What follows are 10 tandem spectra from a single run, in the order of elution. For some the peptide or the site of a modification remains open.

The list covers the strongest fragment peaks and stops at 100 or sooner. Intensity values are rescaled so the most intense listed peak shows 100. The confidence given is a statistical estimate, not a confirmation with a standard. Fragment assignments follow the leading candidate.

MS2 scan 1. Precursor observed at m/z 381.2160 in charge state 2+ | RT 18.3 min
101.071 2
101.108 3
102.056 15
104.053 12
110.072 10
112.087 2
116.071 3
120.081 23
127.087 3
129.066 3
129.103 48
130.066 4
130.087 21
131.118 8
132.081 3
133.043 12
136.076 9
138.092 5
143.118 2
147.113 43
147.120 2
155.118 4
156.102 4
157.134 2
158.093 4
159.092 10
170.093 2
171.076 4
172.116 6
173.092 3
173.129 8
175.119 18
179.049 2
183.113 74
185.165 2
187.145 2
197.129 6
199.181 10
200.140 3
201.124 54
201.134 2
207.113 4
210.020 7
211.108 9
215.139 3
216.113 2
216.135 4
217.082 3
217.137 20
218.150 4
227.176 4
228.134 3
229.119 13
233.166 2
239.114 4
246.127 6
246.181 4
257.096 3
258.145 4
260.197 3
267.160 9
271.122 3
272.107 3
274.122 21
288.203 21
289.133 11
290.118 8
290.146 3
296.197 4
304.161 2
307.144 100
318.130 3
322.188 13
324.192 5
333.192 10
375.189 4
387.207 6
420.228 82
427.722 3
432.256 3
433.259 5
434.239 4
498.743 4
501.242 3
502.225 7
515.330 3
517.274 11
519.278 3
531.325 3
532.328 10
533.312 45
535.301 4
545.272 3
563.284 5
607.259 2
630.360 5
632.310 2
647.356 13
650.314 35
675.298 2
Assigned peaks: no ion series assigned
Potential peptides: unassigned

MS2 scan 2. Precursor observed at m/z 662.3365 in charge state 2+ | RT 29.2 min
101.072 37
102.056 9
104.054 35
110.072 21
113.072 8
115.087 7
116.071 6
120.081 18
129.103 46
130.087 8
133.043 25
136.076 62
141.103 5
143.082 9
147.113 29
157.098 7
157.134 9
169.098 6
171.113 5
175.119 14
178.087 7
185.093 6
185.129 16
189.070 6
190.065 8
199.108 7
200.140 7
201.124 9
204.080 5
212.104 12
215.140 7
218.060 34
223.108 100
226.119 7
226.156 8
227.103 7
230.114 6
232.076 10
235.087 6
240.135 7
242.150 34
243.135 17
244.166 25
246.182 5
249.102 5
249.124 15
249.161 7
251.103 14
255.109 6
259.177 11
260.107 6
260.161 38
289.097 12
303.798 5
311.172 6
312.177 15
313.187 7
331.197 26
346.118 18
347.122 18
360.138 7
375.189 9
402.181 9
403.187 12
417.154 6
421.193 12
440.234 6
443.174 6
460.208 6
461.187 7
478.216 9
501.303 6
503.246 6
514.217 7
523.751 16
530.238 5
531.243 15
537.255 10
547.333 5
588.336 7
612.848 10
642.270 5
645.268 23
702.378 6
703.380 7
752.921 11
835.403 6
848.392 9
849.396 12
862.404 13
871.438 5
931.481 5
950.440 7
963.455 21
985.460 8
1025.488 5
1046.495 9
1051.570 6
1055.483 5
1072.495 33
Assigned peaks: no ion series assigned
Potential peptides: no reliable match

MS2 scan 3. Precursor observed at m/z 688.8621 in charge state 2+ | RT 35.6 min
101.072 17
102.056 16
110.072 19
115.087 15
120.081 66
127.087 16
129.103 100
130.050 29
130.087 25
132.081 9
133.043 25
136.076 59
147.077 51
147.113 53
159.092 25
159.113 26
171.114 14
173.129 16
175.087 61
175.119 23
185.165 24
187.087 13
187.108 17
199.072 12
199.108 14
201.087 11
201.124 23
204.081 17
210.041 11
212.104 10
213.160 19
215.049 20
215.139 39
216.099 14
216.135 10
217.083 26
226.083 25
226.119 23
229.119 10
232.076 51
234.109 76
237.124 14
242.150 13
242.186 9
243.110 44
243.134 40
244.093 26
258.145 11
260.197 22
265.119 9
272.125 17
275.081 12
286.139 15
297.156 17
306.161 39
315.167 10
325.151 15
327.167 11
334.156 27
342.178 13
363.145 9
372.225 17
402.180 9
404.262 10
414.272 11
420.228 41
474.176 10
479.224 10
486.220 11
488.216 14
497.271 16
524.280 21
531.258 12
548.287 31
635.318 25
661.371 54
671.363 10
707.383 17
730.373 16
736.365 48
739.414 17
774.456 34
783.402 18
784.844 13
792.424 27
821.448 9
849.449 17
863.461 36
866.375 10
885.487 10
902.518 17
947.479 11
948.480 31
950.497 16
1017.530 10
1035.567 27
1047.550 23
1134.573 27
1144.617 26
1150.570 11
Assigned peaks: 147.113 is y1 +K; 260.197 is y2 +I; 420.228 is y3 +C[+57.0215]; 635.318 is y6 +GAS; 736.365 is y7 +T; 849.449 is y8 +I; 950.497 is y9 +T; 1047.550 is y10 +P; 524.280 is y10^2+; 1134.573 is y11 +S; 243.134 is b2 +IE; 129.103 is y1-18; 130.087 is y1-17; 242.186 is y2-18; 215.139 is a2; 102.056 is immonium E; 133.043 is immonium C(cam)
Potential peptides:
#1 IESPTITGASC[+57.0215]IK (firm)

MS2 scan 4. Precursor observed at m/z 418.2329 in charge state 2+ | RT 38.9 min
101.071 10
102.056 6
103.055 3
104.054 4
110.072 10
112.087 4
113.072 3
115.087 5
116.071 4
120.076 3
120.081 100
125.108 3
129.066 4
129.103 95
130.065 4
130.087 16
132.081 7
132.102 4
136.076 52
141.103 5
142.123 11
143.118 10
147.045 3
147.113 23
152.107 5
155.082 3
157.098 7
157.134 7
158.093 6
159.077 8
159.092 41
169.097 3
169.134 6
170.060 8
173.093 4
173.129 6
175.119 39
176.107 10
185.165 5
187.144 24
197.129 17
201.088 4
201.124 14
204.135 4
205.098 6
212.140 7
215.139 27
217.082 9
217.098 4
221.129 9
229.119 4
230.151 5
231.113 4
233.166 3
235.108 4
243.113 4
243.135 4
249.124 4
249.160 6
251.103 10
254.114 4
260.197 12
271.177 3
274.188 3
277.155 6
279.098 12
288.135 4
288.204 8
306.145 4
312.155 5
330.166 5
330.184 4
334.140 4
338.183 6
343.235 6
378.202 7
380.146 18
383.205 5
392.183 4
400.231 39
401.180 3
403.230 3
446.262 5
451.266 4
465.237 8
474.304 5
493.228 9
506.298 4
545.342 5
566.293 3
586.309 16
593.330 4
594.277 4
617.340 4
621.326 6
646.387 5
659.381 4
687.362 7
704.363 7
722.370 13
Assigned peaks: 147.113 is y1 +K; 260.197 is y2 +I; 446.262 is y4 +EG; 593.330 is y5 +F; 722.370 is y6 +E; 243.135 is b2 +IE; 129.103 is y1-18; 130.087 is y1-17; 704.363 is y6-18; 215.139 is a2; 334.140 is int. FEG; 102.056 is immonium E; 120.081 is immonium F
Potential peptides:
#1 IEFEGIK (fair)

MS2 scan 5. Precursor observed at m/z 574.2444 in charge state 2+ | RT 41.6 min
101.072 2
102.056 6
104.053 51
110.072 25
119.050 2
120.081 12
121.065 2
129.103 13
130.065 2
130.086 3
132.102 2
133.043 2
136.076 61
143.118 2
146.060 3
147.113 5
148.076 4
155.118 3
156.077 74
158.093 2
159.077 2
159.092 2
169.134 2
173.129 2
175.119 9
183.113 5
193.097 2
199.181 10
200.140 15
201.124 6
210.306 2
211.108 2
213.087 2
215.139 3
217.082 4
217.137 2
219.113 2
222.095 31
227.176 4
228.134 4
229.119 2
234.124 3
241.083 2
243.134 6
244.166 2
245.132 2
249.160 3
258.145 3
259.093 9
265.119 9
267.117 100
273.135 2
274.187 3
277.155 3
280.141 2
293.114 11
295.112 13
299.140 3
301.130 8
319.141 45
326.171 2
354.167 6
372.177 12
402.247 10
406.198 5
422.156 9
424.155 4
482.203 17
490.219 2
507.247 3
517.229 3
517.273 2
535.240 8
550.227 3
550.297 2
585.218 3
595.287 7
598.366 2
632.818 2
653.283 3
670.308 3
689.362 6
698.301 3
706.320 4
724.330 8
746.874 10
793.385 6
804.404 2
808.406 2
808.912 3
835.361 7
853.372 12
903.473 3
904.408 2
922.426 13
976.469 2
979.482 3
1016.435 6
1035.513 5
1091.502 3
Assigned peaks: no ion series assigned
Potential peptides: not identified

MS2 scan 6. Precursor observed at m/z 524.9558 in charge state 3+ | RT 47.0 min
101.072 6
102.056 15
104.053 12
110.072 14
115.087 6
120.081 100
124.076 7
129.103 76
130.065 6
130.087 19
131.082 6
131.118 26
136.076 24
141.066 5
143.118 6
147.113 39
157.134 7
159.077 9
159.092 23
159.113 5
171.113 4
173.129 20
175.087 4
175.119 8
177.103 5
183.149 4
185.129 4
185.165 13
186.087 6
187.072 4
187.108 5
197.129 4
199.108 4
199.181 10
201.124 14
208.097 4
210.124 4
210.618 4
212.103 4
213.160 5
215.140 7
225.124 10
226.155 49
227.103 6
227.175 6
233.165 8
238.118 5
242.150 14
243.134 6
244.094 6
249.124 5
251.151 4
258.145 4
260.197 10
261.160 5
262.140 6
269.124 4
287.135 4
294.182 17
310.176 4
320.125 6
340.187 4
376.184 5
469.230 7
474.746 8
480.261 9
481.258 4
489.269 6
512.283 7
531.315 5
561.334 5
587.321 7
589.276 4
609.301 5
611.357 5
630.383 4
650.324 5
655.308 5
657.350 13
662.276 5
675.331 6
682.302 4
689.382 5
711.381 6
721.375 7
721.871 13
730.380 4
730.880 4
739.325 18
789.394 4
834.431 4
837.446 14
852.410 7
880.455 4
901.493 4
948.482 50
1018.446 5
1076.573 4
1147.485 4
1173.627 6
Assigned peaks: 147.113 is y1 +K; 294.182 is y2 +F; 480.261 is y3 +W; 609.301 is y4 +E; 948.482 is y7 +PEI; 474.746 is y7^2+; 1076.573 is y8 +K; 1173.627 is y9 +P; 587.321 is y9^2+; 730.380 is y12^2+ +QGT; 242.150 is b2 +IQ; 129.103 is y1-18; 130.087 is y1-17; 657.350 is y11-18^2+; 721.375 is y12-18^2+; 721.871 is y12-17^2+; 225.124 is b2-17; 834.431 is b8-17; 269.124 is int. QGT-18; 287.135 is int. QGT; 340.187 is int. PEI; 469.230 is int. PEIE; 655.308 is int. PEIEW; 101.072 is immonium Q; 102.056 is immonium E; 120.081 is immonium F; 159.092 is immonium W; 730.880 is y12^2+ iso1
Potential peptides:
#1 IQGTPKPEIEWFK (firm)

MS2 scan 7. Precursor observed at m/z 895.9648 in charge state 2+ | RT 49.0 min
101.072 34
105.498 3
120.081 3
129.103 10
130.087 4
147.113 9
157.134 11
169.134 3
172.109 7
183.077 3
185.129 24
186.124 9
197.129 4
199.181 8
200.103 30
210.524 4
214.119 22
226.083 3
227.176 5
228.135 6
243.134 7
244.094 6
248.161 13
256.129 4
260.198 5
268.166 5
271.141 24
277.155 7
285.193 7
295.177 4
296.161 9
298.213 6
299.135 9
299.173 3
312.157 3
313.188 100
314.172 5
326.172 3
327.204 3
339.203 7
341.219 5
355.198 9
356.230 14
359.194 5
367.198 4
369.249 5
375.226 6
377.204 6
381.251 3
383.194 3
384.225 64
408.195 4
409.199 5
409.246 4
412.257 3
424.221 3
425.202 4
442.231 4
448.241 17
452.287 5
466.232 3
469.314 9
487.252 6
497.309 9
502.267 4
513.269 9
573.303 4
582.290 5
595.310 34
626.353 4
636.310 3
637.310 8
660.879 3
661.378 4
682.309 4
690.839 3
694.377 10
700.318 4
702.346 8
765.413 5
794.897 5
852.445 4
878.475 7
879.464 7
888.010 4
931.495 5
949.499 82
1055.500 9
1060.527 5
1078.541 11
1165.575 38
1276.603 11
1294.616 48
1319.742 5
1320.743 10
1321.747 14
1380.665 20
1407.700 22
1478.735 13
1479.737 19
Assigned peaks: 1165.575 is y9; 1294.616 is y10 +E; 1407.700 is y11 +L; 1478.735 is y12 +A; 185.129 is b2 +LA; 313.188 is b3 +Q; 384.225 is b4 +A; 497.309 is b5 +L; 626.353 is b6 +E; 1276.603 is y10-18; 794.897 is y13-18^2+; 295.177 is b3-18; 296.161 is b3-17; 367.198 is b4-17; 157.134 is a2; 285.193 is a3; 356.230 is a4; 469.314 is a5; 271.141 is int. AQA; 314.172 is int. ALE; 442.231 is int. QALE; 101.072 is immonium Q; 1479.737 is y12 iso1
Potential peptides:
#1 LAQALEMENVM[+15.9949]LEKR (tentative)
#2 LAQALEM[+15.9949]ENVMLEKR (speculative)
These differ only in where the modification sits.

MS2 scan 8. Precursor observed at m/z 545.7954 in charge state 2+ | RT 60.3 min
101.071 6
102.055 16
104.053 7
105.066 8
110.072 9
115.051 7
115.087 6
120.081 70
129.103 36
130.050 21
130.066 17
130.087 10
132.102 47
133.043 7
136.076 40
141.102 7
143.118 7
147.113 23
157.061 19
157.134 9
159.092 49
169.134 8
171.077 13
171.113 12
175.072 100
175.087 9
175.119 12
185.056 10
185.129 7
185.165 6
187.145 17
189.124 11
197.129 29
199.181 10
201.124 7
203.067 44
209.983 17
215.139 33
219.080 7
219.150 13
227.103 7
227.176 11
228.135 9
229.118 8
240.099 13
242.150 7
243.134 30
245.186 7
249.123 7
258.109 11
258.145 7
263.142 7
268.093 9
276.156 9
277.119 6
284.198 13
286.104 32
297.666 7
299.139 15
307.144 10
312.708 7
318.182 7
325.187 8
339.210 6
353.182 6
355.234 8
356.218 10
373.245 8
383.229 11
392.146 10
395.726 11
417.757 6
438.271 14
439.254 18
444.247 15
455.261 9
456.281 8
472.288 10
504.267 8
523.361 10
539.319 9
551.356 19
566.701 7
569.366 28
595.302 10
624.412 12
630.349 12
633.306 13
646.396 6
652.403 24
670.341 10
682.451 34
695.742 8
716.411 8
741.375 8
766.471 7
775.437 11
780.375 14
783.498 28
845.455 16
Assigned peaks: no ion series assigned
Potential peptides: unidentified

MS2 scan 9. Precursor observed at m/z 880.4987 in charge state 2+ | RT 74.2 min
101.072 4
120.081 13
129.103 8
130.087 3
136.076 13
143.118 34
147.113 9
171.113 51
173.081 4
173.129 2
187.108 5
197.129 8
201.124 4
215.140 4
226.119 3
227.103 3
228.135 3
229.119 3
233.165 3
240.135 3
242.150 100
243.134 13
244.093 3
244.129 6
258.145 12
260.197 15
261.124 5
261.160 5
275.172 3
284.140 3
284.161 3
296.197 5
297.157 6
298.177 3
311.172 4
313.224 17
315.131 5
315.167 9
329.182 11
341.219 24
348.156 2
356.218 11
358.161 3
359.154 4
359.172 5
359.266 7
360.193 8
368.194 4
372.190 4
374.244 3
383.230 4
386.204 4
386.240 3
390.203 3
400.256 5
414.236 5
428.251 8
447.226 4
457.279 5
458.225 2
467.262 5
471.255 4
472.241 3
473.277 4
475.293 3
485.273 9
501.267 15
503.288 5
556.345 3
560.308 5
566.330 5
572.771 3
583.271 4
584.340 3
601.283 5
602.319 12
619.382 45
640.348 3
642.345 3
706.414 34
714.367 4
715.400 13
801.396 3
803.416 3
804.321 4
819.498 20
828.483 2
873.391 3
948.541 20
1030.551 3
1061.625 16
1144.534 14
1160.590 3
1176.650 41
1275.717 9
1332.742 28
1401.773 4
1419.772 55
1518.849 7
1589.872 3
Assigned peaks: no ion series assigned
Potential peptides: no reliable match
Several fragments fit a peptide of similar m/z: LELFLPEDYPMAPPK/2 at m/z 880.45, with 147.113 is y1; 243.134 is b2; 341.219 is y3; 356.218 is b3; 503.288 is b4; 640.348 is y6; 803.416 is y7; 1144.534 is y10

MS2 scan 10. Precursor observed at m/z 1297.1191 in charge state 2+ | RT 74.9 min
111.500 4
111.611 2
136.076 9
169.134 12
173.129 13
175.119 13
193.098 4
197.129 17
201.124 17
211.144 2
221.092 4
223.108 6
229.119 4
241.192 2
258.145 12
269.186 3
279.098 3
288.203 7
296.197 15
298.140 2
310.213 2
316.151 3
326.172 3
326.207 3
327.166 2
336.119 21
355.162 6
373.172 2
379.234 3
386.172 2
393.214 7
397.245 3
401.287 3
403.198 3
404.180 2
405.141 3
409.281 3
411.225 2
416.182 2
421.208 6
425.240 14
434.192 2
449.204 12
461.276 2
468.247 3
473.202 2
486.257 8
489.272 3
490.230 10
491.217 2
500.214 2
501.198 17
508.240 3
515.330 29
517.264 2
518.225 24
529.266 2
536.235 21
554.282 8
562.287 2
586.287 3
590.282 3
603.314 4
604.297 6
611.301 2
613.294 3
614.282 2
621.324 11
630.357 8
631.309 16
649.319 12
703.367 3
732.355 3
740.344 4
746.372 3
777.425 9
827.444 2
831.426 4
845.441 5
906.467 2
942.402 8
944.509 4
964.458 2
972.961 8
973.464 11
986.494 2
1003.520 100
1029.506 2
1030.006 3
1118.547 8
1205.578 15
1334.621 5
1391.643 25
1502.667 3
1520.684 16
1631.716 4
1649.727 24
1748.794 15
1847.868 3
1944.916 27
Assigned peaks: no ion series assigned
Potential peptides: not identified

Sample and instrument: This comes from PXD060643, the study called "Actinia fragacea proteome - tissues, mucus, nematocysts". The sample is from Actinia fragacea. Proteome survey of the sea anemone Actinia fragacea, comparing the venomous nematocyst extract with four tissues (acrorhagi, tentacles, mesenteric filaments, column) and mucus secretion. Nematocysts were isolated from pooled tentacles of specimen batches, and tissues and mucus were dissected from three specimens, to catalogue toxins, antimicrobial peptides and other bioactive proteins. The sample: extract: SDT buffer protein extract, trypsin digest. Proteolytic enzyme: trypsin. Spectra were acquired by HCD fragmentation; the instrument was Q Exactive HF.